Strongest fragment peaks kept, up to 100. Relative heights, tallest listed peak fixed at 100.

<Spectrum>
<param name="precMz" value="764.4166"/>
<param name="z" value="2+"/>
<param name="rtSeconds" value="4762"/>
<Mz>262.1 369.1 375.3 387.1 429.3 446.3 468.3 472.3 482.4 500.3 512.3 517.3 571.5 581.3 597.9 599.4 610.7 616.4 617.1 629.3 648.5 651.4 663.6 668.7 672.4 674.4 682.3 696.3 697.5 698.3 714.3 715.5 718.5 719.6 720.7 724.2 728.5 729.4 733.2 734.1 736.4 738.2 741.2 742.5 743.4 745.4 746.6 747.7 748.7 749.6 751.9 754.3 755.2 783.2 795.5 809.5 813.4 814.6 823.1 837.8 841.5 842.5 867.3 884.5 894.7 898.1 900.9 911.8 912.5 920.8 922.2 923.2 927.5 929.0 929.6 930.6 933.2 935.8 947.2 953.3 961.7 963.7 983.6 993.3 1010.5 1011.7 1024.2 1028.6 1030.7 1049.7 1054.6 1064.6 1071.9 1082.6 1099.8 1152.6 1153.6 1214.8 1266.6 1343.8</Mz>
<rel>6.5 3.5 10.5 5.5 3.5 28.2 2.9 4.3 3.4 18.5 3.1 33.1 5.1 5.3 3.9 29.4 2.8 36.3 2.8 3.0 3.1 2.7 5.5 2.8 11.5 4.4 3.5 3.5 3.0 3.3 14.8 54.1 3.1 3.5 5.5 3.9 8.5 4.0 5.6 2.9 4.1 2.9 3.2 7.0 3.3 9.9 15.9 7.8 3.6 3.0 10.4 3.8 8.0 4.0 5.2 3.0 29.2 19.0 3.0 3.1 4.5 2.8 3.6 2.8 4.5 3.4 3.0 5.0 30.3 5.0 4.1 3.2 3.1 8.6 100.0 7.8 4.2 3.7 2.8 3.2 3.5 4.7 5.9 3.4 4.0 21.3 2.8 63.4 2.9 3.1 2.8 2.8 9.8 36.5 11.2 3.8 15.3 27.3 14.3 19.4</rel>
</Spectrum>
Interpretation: AIEDAVDVVVAAIDK, very strong
Modifications: none | Chemical formula: C67H114N16O24 | Monoisotopic mass: 1526.8192 Da | Explained intensity: 70% | Backbone bonds with an ion: 12 of 14 | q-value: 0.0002 | Source protein: Thermosome subunit 3 (cct3, Q9HHA2) | Measured neutral mass: 1526.819 Da | Residues whose order the peaks leave open: A1-I2, D14-K15
Assignments:
262.1 y2
375.3 y3
446.3 y4
517.3 y5
616.4 y6
715.5 y7
814.6 y8
929.6 y9
1028.6 y10
1099.8 y11
1214.8 y12
1343.8 y13
672.4 y13²⁺
500.3 b5
599.4 b6
714.3 b7
813.4 b8
912.5 b9
1082.6 b11
1153.6 b12
1266.6 b13
697.5 y7-H2O
482.4 b5-H2O
581.3 b6-H2O
696.3 b7-H2O
795.5 b8-H2O
1064.6 b11-H2O
472.3 a5
884.5 a9
983.6 a10
1054.6 a11
1011.7 b10 or y10-NH3
930.6 y9 13C

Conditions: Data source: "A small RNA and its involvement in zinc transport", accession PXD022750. Species: Haloferax volcanii. Conditions of this sample: strain: H66; genotype: wild type; material: cells; extract: cytosolic fraction; medium: Hv-Ca medium with uracil; time: exponential phase (OD650 0.6-0.74). The protein sample was treated with trypsin for digestion. Acquisition: CID on LTQ Orbitrap Velos. Fragment masses are of low resolution, good to about 0.5 m/z.